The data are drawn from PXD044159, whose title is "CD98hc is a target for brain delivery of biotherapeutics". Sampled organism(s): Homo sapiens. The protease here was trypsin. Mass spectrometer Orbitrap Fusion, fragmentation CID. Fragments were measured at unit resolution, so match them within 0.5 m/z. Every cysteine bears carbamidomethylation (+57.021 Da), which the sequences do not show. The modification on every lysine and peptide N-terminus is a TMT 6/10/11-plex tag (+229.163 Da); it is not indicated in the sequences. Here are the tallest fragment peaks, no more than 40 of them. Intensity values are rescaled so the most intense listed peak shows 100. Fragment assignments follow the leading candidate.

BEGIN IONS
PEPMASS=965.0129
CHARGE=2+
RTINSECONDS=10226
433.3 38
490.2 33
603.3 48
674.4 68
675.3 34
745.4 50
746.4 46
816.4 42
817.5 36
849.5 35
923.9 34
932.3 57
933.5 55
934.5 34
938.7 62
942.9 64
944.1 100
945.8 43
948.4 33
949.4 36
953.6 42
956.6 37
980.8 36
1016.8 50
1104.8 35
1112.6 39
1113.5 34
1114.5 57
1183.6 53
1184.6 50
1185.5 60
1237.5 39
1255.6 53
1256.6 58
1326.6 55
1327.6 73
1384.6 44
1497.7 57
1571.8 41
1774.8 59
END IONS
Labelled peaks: [(433.3, "y2"), (490.2, "b2"), (603.3, "b3"), (674.4, "b4"), (675.3, "b4 M+1"), (745.4, "b5"), (816.4, "b6"), (1112.6, "y7"), (1113.5, "y7 M+1"), (1183.6, "y8"), (1184.6, "y8 M+1")]
Leading candidate: EMLAAACQMFLGK isolated at M+1 [medium] / EMLAAACQ(+0.98)MFLGK [very low]